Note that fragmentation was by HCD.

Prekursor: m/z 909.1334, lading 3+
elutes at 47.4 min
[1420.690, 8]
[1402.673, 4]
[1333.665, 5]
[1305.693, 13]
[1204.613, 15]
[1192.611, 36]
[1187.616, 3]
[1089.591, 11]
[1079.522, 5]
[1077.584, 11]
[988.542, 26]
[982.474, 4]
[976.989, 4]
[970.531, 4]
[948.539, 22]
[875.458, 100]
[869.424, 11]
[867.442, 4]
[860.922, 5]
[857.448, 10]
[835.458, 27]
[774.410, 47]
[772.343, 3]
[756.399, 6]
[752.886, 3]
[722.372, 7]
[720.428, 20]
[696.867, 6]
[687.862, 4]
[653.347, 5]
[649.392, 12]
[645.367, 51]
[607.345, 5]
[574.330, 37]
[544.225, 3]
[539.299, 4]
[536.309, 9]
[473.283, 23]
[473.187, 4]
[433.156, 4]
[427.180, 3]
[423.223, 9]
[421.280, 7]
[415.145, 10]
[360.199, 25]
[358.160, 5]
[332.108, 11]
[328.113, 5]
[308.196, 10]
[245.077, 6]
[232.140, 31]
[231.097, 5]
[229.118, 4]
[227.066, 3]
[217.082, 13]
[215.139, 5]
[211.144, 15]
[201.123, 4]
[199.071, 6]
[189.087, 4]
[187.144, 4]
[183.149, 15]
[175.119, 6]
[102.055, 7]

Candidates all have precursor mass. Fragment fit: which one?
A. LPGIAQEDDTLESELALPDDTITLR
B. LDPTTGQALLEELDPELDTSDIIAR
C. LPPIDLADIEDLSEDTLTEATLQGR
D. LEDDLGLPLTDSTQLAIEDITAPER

The answer is C. Ion matches (b and y): 2 for A, 2 for B, 24 for C and 3 for D.

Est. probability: 0.98
Peak identities: {"imm(E)": 102.055, "y1": 175.119, "a2": 183.149, "int(TL-CO)": 187.144, "int(SE-CO)": 189.087, "int(SE-H2O)": 199.071, "int(LS)": 201.123, "b2": 211.144, "int(TL)": 215.139, "int(SE)": 217.082, "int(ED-H2O)": 227.066, "int(ID)": 229.118, "int(TE)": 231.097, "y2": 232.140, "int(ED)": 245.077, "b3": 308.196, "int(SED)": 332.108, "int(DIE)": 358.160, "y3": 360.199, "b4": 421.280, "int(PPID)": 423.223, "int(SEDT)": 433.156, "int(DIED)": 473.187, "y4": 473.283, "b5": 536.309, "y5": 574.330, "int(PPIDLA)": 607.345, "y6": 645.367, "b6": 649.392, "b7": 720.428, "y7-H2O": 756.399, "y7": 774.410, "b8": 835.458, "y8-H2O": 857.448, "y8": 875.458, "b9": 948.539, "y9-H2O": 970.531, "y9": 988.542, "b10": 1077.584, "y10": 1089.591, "b11": 1192.611, "y11": 1204.613, "b12": 1305.693, "y12": 1333.665, "y13-H2O": 1402.673, "y13": 1420.690}